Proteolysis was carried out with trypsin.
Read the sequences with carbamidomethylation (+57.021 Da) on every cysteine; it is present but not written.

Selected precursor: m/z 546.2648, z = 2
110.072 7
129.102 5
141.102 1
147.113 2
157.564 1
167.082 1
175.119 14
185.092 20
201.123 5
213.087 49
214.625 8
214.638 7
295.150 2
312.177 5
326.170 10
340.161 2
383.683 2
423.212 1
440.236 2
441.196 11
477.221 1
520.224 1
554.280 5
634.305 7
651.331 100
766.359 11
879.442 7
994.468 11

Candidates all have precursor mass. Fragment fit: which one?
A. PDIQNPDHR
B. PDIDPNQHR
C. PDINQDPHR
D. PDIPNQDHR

B - PDIDPNQHR. How many b and y ions match? 8 for A, 12 for B, 8 for C and 8 for D.

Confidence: 0.99
Peak annotations:
  175.119 y1
  312.177 y2
  440.236 y3
  554.280 y4
  651.331 y5
  766.359 y6
  383.683 y6^2
  879.442 y7
  994.468 y8
  213.087 b2
  326.170 b3
  441.196 b4
  295.150 y2-NH3
  423.212 y3-NH3
  634.305 y5-NH3
  185.092 a2
  340.161 PNQ internal
  477.221 PNQH internal
  110.072 imm H